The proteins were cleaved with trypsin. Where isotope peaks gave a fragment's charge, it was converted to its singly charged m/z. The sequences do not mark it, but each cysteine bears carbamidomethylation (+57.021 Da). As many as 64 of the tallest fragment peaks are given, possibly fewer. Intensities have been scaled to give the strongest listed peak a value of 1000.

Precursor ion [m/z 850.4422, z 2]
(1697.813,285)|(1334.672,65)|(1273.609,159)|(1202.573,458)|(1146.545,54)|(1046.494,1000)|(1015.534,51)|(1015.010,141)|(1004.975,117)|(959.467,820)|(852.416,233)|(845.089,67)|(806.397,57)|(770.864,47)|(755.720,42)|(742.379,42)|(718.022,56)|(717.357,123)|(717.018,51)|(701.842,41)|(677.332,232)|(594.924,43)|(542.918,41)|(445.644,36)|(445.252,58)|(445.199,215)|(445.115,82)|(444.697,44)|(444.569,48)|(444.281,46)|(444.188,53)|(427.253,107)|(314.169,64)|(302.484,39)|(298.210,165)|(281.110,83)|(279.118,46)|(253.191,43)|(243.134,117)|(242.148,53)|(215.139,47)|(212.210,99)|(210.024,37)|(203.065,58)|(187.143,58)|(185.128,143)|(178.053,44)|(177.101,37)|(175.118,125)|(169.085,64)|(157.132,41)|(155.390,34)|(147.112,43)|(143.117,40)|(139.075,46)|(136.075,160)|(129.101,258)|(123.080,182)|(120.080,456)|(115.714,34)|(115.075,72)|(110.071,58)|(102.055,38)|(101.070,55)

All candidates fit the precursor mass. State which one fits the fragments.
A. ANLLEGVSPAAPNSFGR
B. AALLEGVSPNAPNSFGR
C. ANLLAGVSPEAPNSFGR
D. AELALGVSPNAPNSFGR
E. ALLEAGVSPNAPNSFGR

E. The b and y ion matches total 2 for A, 5 for B, 2 for C, 6 for D and 10 for E.

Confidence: very strong
What each peak is:
| m/z | ion |
|---|---|
| 1046.49 | y10 |
| 959.47 | y9 |
| 1202.57 | y12 |
| 120.08 | immonium F |
| 677.33 | y6 |
| 298.21 | b3 |
| 1273.61 | y13 |
| 185.13 | b2 |
| 175.12 | y1 |
| 243.13 | internal LE |
| 427.25 | b4 |
| 314.17 | internal LEA |
| 806.40 | y16-NH3++ |
| 215.14 | internal LE-CO |
| 701.84 | y14++ |
| 157.13 | a2 |
| 102.06 | immonium E |